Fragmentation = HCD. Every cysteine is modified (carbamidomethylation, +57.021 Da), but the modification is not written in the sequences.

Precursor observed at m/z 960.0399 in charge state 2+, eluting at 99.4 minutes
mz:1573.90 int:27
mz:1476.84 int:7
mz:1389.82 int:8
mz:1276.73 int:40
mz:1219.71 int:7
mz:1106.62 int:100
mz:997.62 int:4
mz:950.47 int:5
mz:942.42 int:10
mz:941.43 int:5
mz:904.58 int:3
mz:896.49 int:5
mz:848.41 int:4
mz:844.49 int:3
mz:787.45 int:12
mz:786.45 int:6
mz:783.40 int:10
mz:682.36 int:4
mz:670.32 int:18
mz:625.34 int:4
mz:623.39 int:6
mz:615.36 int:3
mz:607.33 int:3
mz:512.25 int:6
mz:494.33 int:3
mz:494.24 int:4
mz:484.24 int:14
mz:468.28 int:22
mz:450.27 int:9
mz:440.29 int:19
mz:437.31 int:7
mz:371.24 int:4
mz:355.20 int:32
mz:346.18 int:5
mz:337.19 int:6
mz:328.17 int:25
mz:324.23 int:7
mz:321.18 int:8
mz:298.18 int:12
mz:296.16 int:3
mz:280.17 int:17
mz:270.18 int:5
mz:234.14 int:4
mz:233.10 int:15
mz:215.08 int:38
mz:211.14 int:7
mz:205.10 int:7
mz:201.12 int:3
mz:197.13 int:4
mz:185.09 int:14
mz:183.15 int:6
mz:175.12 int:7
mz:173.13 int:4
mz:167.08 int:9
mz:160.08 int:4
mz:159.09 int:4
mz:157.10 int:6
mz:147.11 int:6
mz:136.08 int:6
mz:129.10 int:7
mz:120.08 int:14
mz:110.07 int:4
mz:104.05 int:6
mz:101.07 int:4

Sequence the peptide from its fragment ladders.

Given a precursor m/z of 960.0399 and a charge of 2+, the neutral mass equals 1918.065 Da.

From a start of water plus a proton (19.018), the y ions read from the C-terminal end:
y1 147.11: +128.09 = K
y2 234.14: +87.03 = S
y3 321.18: +87.04 = S
y4 484.24: +163.06 = Y
y5 670.32: +186.08 = W
y6 783.40: +113.08 = L/I
y7 896.49: +113.09 = L/I
y9 1106.62: +210.13 = a gap that may be L/I + P (this step gives no order)
y10 1219.71: +113.09 = L/I
y11 1276.73: +57.02 = G
y12 1389.82: +113.09 = L/I
y13 1476.84: +87.02 = S
y14 1573.90: +97.06 = P
Whole peptide (MH+) minus the last y ion: 345.17 = a gap, left open

The b-ion series, read from the N-terminus, with a start of 1.007 (one proton):
b2 233.10: +232.09 = a gap that may be M + T (this step gives no order)
b3 346.18: +113.08 = L/I

From these steps alone: [gap 232.09]LPSLGL[gap 210.13]LLWYSSK. Any L could be I.

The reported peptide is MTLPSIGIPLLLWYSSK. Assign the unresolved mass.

Gap 232.09 -> MT (232.088)
Gap 210.13 -> PL (210.137)
Peptide mass: 1918.064 Da (calculated).

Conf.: secure
Fragment annotation: M immonium at 104.05, y1-H2O at 129.10, Y immonium at 136.08, y1 at 147.11, int PS-CO at 157.10, W immonium at 159.09, int PS-H2O at 167.08, int SI-CO at 173.13, int LP-CO at 183.15, int PS at 185.09, int SI at 201.12, a2 at 205.10, int LP at 211.14, b2-H2O at 215.08, b2 at 233.10, y2 at 234.14, int LPS-H2O at 280.17, int LPS at 298.18, y3 at 321.18, int IPL at 324.23, b3-H2O at 328.17, b3 at 346.18, int PSIG at 355.20, int IPLL at 437.31, int PSIGI at 468.28, y4 at 484.24, b5-H2O at 512.25, int PLLLW at 623.39, b6-H2O at 625.34, y5 at 670.32, b7-H2O at 682.36, y6 at 783.40, int PLLLWY at 786.45, y14(2+) at 787.45, y7 at 896.49, y9 at 1106.62, y10 at 1219.71, y11 at 1276.73, y12 at 1389.82, y13 at 1476.84, y14 at 1573.90